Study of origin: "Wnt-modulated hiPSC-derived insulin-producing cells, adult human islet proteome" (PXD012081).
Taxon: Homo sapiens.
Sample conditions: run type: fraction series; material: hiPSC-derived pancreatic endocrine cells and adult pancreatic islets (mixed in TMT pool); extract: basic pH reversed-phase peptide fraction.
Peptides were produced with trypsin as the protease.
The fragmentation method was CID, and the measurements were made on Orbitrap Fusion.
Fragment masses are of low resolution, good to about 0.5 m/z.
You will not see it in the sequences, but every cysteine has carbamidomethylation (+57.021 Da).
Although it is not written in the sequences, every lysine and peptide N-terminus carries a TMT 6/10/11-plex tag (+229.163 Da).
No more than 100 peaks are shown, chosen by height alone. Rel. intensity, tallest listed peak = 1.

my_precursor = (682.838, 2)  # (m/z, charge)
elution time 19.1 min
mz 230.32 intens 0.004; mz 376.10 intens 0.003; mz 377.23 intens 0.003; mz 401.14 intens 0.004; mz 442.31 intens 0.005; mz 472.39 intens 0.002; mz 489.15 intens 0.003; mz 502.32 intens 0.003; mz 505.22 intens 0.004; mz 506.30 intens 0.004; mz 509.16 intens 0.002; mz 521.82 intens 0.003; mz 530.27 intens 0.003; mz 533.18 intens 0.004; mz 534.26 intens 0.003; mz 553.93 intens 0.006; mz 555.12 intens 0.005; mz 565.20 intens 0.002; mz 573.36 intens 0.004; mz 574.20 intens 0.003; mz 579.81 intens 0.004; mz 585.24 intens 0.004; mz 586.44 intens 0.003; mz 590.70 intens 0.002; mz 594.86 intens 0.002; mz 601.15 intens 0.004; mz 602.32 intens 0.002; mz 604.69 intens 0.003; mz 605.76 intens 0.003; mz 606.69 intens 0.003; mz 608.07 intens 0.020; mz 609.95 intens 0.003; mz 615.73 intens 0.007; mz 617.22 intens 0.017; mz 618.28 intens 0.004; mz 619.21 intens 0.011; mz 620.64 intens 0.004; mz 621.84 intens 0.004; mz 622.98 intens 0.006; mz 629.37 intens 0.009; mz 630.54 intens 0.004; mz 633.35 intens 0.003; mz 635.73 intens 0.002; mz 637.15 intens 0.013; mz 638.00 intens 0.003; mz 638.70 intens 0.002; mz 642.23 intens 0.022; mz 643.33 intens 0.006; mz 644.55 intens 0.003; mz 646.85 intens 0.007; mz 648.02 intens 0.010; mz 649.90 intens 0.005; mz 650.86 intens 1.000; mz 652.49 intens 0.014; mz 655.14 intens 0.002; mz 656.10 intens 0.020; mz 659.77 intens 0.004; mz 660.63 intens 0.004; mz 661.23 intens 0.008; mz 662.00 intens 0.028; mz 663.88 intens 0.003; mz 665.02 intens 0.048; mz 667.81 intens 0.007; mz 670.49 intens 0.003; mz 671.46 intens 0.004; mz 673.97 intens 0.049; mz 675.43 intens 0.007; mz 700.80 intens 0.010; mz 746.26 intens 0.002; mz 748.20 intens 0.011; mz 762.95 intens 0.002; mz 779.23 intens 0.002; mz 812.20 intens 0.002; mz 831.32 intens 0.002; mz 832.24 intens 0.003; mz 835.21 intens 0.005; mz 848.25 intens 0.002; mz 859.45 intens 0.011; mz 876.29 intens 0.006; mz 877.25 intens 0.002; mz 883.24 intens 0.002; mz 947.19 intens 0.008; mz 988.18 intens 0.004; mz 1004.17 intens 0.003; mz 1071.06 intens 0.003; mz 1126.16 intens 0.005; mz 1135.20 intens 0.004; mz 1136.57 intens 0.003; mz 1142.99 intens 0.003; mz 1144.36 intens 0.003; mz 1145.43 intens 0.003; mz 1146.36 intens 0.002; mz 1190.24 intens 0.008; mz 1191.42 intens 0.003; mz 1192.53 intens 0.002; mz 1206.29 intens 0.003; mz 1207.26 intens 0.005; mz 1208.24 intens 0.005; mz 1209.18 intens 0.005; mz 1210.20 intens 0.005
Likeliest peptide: M(+15.99)ELEQANER
Chance of being right: 0.90
Modified residues: oxidation on M1; Chemical formula: C52[13C]4H94N15[15N]O21S; Share of listed intensity explained: 3%; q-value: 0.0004; Organism: Homo sapiens; Stretches of unproven order: M1-R9
Assigned peaks:
673.97,prec-18^2